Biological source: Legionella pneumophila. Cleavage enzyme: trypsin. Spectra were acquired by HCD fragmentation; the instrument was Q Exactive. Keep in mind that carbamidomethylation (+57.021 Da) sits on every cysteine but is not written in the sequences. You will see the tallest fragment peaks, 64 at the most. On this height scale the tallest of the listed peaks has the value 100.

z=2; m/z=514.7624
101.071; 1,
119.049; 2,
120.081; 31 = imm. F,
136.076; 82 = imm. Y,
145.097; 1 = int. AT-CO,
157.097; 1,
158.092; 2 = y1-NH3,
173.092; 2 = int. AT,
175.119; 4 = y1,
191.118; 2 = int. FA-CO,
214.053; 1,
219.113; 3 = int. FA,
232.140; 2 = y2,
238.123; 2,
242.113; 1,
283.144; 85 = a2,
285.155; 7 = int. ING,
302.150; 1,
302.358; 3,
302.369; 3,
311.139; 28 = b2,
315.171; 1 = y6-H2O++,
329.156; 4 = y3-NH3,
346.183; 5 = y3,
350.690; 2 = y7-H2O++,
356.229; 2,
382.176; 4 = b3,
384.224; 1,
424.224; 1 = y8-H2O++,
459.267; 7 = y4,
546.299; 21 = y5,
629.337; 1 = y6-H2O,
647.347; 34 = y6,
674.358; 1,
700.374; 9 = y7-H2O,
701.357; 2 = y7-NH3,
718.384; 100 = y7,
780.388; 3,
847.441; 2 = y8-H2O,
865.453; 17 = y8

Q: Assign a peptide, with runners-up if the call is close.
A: YFATSINGR [confident, 99%]